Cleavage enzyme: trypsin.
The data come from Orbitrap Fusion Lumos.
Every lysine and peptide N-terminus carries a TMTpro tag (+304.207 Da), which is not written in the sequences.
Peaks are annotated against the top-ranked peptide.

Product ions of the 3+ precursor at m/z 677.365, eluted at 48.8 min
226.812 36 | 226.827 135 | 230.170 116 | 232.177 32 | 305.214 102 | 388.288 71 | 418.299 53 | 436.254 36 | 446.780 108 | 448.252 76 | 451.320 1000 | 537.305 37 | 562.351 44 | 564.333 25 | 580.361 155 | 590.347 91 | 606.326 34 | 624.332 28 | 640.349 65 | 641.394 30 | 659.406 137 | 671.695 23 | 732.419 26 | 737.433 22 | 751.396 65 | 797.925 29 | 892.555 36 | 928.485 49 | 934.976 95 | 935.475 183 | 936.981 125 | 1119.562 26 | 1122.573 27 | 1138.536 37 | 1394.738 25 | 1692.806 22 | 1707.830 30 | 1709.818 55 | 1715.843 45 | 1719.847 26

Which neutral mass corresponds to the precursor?
The calculation (m/z − 1.00728) × 3 returns 2029.073 Da.

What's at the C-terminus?
Arginine, R.

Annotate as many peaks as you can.
446.780 -> y(5)^2, 305.214 -> whole tag, 640.349 -> y(9)^2, 751.396 -> b(4), 928.485 -> b(12)^2, 1138.536 -> b(8), 537.305 -> b(2), 892.555 -> y(5), 436.254 -> b(1), 797.925 -> y(12)^2, 671.695 -> precursor-17^3

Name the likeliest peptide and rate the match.
MTVDTNGDGKIDR
Confidence: near certain

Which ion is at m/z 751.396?
The ion b(4) gives the peak at m/z 751.396; it corresponds to the first 4 residues (MTVD), charge 1+.